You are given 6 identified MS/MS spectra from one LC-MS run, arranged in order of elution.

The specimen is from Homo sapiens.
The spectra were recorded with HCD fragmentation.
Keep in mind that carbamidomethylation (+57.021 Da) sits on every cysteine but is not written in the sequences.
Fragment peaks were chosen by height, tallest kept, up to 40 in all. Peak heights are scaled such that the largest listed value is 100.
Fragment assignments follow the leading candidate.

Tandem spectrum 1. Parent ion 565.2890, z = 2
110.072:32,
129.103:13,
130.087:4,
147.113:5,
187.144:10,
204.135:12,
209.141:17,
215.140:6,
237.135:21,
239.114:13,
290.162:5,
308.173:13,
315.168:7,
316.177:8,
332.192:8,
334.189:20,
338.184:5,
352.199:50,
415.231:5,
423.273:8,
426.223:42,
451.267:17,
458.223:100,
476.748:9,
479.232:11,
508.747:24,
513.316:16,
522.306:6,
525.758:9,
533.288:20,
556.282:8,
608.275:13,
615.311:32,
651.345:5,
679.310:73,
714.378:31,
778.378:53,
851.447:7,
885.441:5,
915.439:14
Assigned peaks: 110.072 H immonium, 129.103 y1-H2O, 130.087 y1-NH3, 147.113 y1, 187.144 a2, 204.135 y2, 209.141 internal-HV-CO, 215.140 b2, 237.135 internal-HV, 239.114 internal-TH, 308.173 internal-HVA, 315.168 y3-NH3, 332.192 y3, 334.189 b3-H2O, 338.184 internal-THV, 352.199 b3, 415.231 y4-CH4SO, 423.273 a4, 426.223 y8-CH4SO 2+, 451.267 b4, 458.223 y8 2+, 476.748 y9-CH4SO 2+, 479.232 y4, 508.747 y9 2+, 522.306 b5, 533.288 p-CH4SO 2+, 556.282 p-H2O 2+, 608.275 y5, 615.311 y6-CH4SO, 651.345 b6, 679.310 y6, 714.378 y7-CH4SO, 778.378 y7, 915.439 y8
Candidates:
#1 LTHVAEM(ox)QGK (99%)
Source protein: SUN domain-containing protein 2 (SUN2, Q9UH99); Organism: Homo sapiens

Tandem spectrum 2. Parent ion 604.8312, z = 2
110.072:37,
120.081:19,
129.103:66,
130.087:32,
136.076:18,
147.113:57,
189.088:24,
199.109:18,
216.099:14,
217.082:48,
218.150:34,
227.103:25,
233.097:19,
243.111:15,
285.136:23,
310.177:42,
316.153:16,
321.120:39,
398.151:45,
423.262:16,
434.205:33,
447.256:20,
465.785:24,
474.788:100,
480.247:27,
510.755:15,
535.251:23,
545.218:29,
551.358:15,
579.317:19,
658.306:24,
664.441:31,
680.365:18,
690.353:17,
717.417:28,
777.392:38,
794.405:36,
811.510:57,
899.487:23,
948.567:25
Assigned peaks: 110.072 H immonium, 120.081 F immonium, 129.103 y1-H2O, 130.087 y1-NH3, 136.076 Y immonium, 147.113 y1, 233.097 a2, 285.136 internal-HF, 310.177 y2, 398.151 b3, 423.262 y3, 474.788 y7 2+, 545.218 b4, 551.358 y4, 658.306 b5, 664.441 y5, 811.510 y6, 899.487 b7, 948.567 y7
Candidates:
#1 MEHFIKLYK (99%)
Source protein: Endoplasmic reticulum chaperone BiP (HSPA5, P11021); Organism: Homo sapiens

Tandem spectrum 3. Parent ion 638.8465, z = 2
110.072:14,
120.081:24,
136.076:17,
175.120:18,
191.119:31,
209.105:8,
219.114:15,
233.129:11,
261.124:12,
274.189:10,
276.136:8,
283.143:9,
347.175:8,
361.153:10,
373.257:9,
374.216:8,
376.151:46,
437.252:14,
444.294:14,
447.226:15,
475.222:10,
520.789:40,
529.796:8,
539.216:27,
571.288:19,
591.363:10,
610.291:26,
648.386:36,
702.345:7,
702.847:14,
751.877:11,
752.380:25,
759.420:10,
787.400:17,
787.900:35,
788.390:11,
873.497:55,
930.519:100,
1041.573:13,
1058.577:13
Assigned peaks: 120.081 F immonium, 175.120 y1, 191.119 a2, 219.114 b2, 274.189 y2, 276.136 internal-FQ, 283.143 internal-QGP, 347.175 b3, 373.257 y3, 437.252 y8 2+, 444.294 y4, 529.796 y10 2+, 591.363 y5, 648.386 y6, 759.420 y7-NH3, 873.497 y8, 930.519 y9, 1058.577 y10
Candidates:
#1 AFQGPQGFAVVR (99%)
Source protein: SUN domain-containing protein 2 (SUN2, Q9UH99); Organism: Homo sapiens

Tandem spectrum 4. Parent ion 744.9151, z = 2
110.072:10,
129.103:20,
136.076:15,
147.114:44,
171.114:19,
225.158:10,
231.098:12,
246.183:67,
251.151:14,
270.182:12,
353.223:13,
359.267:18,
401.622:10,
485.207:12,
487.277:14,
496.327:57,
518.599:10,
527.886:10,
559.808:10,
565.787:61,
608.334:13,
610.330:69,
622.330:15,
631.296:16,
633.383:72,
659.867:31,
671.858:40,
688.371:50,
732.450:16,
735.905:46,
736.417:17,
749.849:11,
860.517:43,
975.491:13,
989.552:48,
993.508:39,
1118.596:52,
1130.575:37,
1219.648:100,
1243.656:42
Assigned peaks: 110.072 H immonium, 129.103 y1-H2O, 147.114 y1, 171.114 b2, 231.098 internal-TE, 246.183 y2, 251.151 internal-HI, 270.182 b3, 353.223 b4-H2O, 359.267 y3, 487.277 internal-VHHI, 496.327 y4, 559.808 y9 2+, 565.787 b10 2+, 610.330 y10 2+, 622.330 b11 2+, 633.383 y5, 659.867 y11 2+, 671.858 b12 2+, 688.371 y12 2+, 732.450 y6, 735.905 p-H2O 2+, 860.517 y7, 975.491 b9-H2O, 989.552 y8, 993.508 b9, 1118.596 y9, 1130.575 b10, 1219.648 y10, 1243.656 b11
Candidates:
#1 IGVTEEQVHHIVK (99%)
Source protein: SUN domain-containing protein 2 (SUN2, Q9UH99); Organism: Homo sapiens

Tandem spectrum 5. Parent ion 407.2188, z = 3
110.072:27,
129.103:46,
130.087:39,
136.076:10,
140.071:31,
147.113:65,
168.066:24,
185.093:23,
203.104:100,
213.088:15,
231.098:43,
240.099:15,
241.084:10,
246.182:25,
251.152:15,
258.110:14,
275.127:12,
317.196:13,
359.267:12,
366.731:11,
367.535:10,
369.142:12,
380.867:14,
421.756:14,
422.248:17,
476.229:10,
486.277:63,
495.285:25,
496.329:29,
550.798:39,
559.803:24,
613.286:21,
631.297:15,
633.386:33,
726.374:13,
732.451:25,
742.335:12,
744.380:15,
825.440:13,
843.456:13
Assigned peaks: 110.072 H immonium, 129.103 y1-H2O, 130.087 y1-NH3, 147.113 y1, 203.104 a2, 213.088 b2-H2O, 231.098 b2, 240.099 internal-EQ-H2O, 246.182 y2, 251.152 internal-HI, 258.110 internal-EQ, 275.127 internal-HH, 317.196 y5 2+, 359.267 y3, 366.731 y6 2+, 422.248 y7-NH3 2+, 486.277 y8-H2O 2+, 495.285 y8 2+, 496.329 y4, 550.798 y9-H2O 2+, 559.803 y9 2+, 633.386 y5, 732.451 y6
Candidates:
#1 TEEQVHHIVK (90%)
Source protein: SUN domain-containing protein 2 (SUN2, Q9UH99); Organism: Homo sapiens

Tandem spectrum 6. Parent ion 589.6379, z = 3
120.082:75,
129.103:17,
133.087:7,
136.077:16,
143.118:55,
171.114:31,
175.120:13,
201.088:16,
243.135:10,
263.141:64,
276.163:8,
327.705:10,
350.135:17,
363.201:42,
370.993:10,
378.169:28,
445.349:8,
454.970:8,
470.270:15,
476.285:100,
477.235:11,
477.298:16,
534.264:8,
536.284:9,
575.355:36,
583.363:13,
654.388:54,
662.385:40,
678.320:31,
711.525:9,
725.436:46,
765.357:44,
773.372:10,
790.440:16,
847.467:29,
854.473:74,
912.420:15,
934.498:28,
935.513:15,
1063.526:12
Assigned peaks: 136.077 Y immonium, 143.118 a2, 171.114 b2, 175.120 y1, 276.163 y2, 350.135 internal-ADY, 363.201 y3, 476.285 y4, 477.235 internal-YALE, 575.355 y5, 662.385 y6, 790.440 y8, 847.467 y9, 934.498 y10
Candidates:
#1 GLADYALESGGASVISTR (99%)
Source protein: SUN domain-containing protein 2 (SUN2, Q9UH99); Organism: Homo sapiens